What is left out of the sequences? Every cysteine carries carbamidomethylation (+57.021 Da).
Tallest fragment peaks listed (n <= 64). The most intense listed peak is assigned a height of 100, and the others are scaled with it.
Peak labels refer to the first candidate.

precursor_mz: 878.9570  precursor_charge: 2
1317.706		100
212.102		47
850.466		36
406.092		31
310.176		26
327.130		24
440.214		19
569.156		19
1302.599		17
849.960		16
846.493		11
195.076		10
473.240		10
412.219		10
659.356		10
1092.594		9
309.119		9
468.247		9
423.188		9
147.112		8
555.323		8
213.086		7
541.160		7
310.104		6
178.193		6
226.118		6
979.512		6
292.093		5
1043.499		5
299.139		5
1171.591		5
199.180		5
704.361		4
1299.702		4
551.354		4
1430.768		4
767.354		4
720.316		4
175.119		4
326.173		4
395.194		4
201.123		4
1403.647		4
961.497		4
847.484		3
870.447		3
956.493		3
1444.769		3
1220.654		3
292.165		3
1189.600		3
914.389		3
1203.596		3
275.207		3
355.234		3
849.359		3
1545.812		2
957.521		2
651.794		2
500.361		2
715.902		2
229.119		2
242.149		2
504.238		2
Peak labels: y1 147.112, b2-NH3 195.076, DI-CO internal 201.123, b2 212.102, PD internal 213.086, PQ internal 226.118, DI internal 229.119, QL internal 242.149, y2 275.207, a3 299.139, b3-H2O 309.119, b3-NH3 310.104, PDI internal 326.173, b3 327.130, a4 412.219, b4-NH3 423.188, b4 440.214, PQLE internal 468.247, y4 551.354, y11^2+ 659.356, PSDYLK internal 704.361, y12^2+ 715.902, y7 850.466, parent-NH3^2+ 870.447, y8-H2O 961.497, y8 979.512, y9 1092.594, y10 1220.654, y11-H2O 1299.702, y11 1317.706, y13 1545.812
Top hit: NPDIPQLEPSDYLKK, 99%
Monoisotopic mass: 1755.9043 Da
Precursor mass error: -2.8 ppm
Share of listed intensity explained: 62%
Bonds covered: 10 of 14
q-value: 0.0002
Source protein: Peroxisomal bifunctional enzyme (EHHADH, Q08426)
Taxon: Homo sapiens

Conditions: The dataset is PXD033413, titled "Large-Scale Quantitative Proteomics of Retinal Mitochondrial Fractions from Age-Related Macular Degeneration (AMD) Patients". Species sampled: Homo sapiens. Enzyme: trypsin. Acquisition was done on Orbitrap Fusion Lumos.